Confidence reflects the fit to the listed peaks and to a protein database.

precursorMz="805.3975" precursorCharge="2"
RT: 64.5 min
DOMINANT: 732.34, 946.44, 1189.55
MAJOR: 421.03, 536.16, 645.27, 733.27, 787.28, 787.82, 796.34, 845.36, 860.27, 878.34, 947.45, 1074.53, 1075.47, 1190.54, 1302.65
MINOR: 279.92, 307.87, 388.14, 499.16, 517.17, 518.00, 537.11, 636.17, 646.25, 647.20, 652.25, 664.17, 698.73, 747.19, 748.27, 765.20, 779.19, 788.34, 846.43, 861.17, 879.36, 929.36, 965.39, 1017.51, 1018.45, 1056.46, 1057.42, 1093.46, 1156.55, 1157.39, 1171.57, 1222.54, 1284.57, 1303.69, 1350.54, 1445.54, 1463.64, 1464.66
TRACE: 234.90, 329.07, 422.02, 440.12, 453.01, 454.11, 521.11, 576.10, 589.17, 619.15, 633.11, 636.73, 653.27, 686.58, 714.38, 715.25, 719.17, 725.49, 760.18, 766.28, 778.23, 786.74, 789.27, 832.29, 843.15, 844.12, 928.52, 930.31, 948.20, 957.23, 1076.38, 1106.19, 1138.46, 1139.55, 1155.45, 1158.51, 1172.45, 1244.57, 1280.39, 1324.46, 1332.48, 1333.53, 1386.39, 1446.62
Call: C[Carbamidomethyl]FLDGATLSQEQIK (near certain)
Modifications: carbamidomethylation on C1; Molecular formula: C69H112N18O24S; Monoisotopic mass: 1608.7818 Da; Bond coverage: 12 of 13; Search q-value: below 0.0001; Stretches of unproven order: C1-F2
Fragment annotation: a2 at 279.92, y3 at 388.14, b3 at 421.03, b3+i at 422.02, y4-H2O at 499.16, y4 at 517.17, y4+i at 518.00, b4 at 536.16, b4+i at 537.11, a6 at 636.17, y5 at 645.27, y12^2 at 652.25, b6 at 664.17, y6-H2O at 714.38, y6-NH3 at 715.25, y6 at 732.34, y6+i at 733.27, b7-H2O at 747.19, b7-H2O+i at 748.27, b7 at 765.20, b7+i at 766.28, p-H2O^2 at 796.34, y7 at 845.36, y7+i at 846.43, b8-H2O at 860.27, b8-H2O+i at 861.17, b8 at 878.34, b8+i at 879.36, y8-H2O at 928.52, y8 at 946.44, y8+i at 947.45, b9 at 965.39, y9 at 1017.51, y9+i at 1018.45, y10-H2O at 1056.46, y10 at 1074.53, y10+i at 1075.47, b10 at 1093.46, y11-H2O at 1171.57, y11 at 1189.55, y11+i at 1190.54, b11 at 1222.54, y12-H2O at 1284.57, y12 at 1302.65, y12+i at 1303.69, b12-H2O at 1332.48, b12-NH3 at 1333.53, b12 at 1350.54, b13-H2O at 1445.54, b13 at 1463.64, b13+i at 1464.66

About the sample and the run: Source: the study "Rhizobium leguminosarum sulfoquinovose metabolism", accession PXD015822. Material from Rhizobium cf. leguminosarum was analysed. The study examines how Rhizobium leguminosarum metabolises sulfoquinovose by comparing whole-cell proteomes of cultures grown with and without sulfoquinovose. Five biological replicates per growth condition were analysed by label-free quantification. Recorded for this sample: material: whole cell lysate; treatment: sulfoquinovose. Digestion: trypsin. Precursors were fragmented using CID; instrument: LTQ Orbitrap Elite. Fragment m/z values are accurate only to about 0.5.